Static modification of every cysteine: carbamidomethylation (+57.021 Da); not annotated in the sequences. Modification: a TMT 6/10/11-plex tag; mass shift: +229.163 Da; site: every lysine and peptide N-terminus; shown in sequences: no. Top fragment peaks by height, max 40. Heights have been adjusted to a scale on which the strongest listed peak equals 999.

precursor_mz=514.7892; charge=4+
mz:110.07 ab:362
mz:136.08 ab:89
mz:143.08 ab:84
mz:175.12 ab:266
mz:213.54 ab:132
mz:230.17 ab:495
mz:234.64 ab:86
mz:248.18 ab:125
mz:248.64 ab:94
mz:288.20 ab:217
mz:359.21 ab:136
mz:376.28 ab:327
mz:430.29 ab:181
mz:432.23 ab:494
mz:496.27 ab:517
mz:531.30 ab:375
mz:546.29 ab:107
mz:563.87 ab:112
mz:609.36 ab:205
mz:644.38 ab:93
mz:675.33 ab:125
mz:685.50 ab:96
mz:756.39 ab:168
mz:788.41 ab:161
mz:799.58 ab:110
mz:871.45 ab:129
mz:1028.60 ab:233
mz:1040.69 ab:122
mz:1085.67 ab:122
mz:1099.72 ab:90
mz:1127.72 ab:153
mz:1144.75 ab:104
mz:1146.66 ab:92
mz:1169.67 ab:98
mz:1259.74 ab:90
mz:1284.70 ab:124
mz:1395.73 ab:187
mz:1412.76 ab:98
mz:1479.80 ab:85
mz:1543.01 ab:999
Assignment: SDVLQDNKWSHLR (0.99)
Modifications: only the fixed ones | Formula: C85[13C]8H148N24[15N]2O26 | Calculated mass: 2055.1267 Da | Matched intensity: 36% | Protein match: Mediator of RNA polymerase II transcription subunit 17 (MED17, Q9NVC6) | Position in protein: 607-619 | Taxon: Homo sapiens
Ions assigned: 175.12: y1, 288.20: y2, 1169.67: y7, 1284.70: y8, 1412.76: y9, 432.23: b2, 531.30: b3, 644.38: b4, 1395.73: y9-NH3, 110.07: immonium H, 230.17: whole tag

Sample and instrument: Sample organism: Homo sapiens. Sample details: material: esophageal biopsy; multiplexed: Barrett's esophagus, paired adjacent normal and non-Barrett's control biopsies. Protease: trypsin. For these measurements the instrument was Q Exactive HF-X. Note that fragments of known charge are reported as if singly charged.